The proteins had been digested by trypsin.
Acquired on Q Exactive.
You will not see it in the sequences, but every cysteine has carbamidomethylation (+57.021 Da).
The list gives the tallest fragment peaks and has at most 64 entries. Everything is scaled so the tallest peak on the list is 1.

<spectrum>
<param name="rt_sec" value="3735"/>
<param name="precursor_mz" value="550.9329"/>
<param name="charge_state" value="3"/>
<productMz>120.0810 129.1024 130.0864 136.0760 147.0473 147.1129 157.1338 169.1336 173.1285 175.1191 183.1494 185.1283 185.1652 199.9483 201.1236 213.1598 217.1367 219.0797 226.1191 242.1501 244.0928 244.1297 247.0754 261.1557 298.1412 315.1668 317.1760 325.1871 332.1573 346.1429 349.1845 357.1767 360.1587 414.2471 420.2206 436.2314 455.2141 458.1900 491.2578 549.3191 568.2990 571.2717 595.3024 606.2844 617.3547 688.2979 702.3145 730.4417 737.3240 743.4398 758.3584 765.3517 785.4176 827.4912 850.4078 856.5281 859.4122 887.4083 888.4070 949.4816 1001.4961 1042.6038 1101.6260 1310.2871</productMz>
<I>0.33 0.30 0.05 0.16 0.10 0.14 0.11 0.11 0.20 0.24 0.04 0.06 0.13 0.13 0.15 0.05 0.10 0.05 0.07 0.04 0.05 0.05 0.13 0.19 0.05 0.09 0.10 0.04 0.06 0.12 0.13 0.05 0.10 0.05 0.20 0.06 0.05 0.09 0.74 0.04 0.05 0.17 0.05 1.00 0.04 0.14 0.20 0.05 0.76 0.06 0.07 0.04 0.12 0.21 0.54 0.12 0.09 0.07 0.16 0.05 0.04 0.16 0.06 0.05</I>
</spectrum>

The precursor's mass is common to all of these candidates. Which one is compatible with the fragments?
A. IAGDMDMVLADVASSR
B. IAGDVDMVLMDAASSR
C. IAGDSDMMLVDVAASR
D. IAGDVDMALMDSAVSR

Option B. Matching the b and y ions to the spectrum gives 6 for A, 13 for B, 4 for C and 8 for D.

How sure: 0.99
Ions assigned: 175.1191 -> y(1) | 349.1845 -> y(3) | 420.2206 -> y(4) | 491.2578 -> y(5) | 606.2844 -> y(6) | 737.3240 -> y(7) | 850.4078 -> y(8) | 949.4816 -> y(9) | 185.1283 -> b(2) | 242.1501 -> b(3) | 357.1767 -> b(4) | 571.2717 -> b(6) | 702.3145 -> b(7) | 332.1573 -> y(3)-NH3 | 360.1587 -> y(7)-H2O++ | 157.1338 -> a(2) | 185.1652 -> int VL-CO | 213.1598 -> int VL | 219.0797 -> int DM-CO | 244.0928 -> int AGD | 247.0754 -> int DM | 346.1429 -> int VDM